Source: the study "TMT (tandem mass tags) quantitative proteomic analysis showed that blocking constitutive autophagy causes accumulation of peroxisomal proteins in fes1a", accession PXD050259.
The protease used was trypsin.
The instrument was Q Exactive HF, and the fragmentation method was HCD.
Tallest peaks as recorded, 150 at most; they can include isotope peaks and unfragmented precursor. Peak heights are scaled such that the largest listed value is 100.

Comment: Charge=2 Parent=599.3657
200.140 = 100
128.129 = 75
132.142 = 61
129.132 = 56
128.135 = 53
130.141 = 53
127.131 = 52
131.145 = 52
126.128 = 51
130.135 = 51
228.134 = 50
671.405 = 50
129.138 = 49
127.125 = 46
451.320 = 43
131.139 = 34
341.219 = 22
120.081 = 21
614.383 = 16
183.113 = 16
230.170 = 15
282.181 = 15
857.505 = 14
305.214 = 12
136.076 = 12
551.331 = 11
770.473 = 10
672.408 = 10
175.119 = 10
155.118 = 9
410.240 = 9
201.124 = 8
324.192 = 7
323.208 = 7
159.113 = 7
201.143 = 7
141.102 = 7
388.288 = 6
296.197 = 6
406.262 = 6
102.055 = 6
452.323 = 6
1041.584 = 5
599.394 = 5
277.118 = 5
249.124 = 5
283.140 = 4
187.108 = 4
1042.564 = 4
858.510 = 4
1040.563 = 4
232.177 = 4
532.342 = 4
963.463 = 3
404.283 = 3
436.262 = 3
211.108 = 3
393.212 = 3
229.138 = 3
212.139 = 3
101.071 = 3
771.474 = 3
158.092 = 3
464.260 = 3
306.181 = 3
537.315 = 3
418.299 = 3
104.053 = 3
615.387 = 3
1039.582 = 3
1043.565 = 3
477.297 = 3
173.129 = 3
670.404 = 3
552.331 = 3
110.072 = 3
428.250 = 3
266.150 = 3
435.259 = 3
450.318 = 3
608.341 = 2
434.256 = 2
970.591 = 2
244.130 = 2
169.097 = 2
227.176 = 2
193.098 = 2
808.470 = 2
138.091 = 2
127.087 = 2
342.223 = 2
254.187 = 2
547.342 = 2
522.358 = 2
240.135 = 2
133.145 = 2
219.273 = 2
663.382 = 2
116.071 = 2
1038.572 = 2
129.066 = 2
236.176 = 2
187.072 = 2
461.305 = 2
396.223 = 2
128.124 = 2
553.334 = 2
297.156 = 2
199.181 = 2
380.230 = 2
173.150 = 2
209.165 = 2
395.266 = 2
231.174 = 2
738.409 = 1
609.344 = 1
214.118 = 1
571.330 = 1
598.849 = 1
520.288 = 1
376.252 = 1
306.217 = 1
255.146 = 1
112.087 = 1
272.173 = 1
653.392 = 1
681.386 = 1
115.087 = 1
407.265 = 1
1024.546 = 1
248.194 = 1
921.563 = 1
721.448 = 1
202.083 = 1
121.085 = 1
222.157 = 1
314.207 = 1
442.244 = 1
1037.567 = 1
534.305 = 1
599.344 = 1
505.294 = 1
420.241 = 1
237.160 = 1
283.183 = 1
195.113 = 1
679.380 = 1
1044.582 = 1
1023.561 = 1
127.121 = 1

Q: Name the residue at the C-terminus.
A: Lysine, K.

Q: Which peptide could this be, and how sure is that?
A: NLLSVGYK(+304.21)
Posterior probability: 99%

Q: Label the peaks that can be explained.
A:
reporter ion: 126.128
reporter ion: 127.121
reporter ion: 127.125
reporter ion: 127.131
reporter ion: 128.124
reporter ion: 128.129
reporter ion: 128.135
reporter ion: 129.132
reporter ion: 129.138
reporter ion: 130.135
reporter ion: 130.141
reporter ion: 131.139
reporter ion: 131.145
reporter ion: 132.142
reporter ion: 133.145
immonium Y: 136.076
internal-SV-CO: 159.113
internal-SV-H2O: 169.097
internal-LS-CO: 173.129
internal-LS-H2O: 183.113
internal-SV: 187.108
internal-LL-CO: 199.181
a2: 200.140
internal-LS: 201.124
a2 isotope: 201.143
b2-NH3: 211.108
internal-LL: 227.176
b2: 228.134
b2 isotope: 229.138
internal-SVG: 244.130
internal-LLS-H2O: 296.197
cleaved tag: 305.214
cleaved tag isotope: 306.217
internal-LLS: 314.207
b3-H2O: 323.208
b3-NH3: 324.192
b3: 341.219
b3 isotope: 342.223
b4-H2O: 410.240
b4: 428.250
y1: 451.320
y1 isotope: 452.323
y2: 614.383
y2 isotope: 615.387
y3-H2O: 653.392
y3: 671.405
y3 isotope: 672.408
y4: 770.473
y4 isotope: 771.474
y5: 857.505
y5 isotope: 858.510
y6: 970.591

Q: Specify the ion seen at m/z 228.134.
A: The signal at m/z 228.134 corresponds to b2, namely the first 2 residues (NL), charge 1+.

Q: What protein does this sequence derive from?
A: 14-3-3-like protein GF14 mu (GRF9, Q96299), residues 46 to 53 (not unique: other genes encoding it, 8).

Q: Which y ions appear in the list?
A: y1, y2, y3, y4, y5 and y6.

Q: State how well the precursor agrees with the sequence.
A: Error in ppm: +6.6 (calculated m/z 599.3618).